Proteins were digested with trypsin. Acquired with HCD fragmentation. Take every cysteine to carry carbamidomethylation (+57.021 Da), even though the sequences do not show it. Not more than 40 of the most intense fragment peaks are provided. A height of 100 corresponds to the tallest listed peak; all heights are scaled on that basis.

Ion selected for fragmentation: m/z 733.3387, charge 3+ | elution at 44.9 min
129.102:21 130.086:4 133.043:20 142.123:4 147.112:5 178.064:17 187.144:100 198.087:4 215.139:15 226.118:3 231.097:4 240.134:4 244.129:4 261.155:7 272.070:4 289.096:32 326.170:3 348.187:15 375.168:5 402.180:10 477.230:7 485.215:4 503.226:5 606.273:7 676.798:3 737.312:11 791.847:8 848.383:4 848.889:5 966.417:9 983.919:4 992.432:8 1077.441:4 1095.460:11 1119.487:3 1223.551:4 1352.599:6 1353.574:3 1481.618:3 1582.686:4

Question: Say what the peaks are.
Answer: 147.112: y1; 261.155: y2; 348.187: y3; 477.230: y4; 606.273: y5; 737.312: y6; 966.417: y8; 1095.460: y9; 1223.551: y10; 1352.599: y11; 676.798: y11²⁺; 1582.686: y13; 791.847: y13²⁺; 848.383: y14²⁺; 992.432: y16²⁺; 215.139: b2; 375.168: b3; 503.226: b4; 129.102: y1-H2O; 130.086: y1-NH3; 244.129: y2-NH3; 1077.441: y9-H2O; 983.919: y16-NH3²⁺; 485.215: b4-H2O; 187.144: a2; 231.097: TE internal; 289.096: CQ internal; 402.180: ICQ internal; 133.043: C(cam) immonium; 848.889: y14²⁺ iso1

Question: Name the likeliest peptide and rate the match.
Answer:
* TICQLTEEKETQMEESNK	0.99

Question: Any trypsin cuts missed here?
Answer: Yes, 1: after K9.

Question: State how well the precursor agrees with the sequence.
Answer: The computed m/z is 733.3366; the error is therefore +2.9 ppm.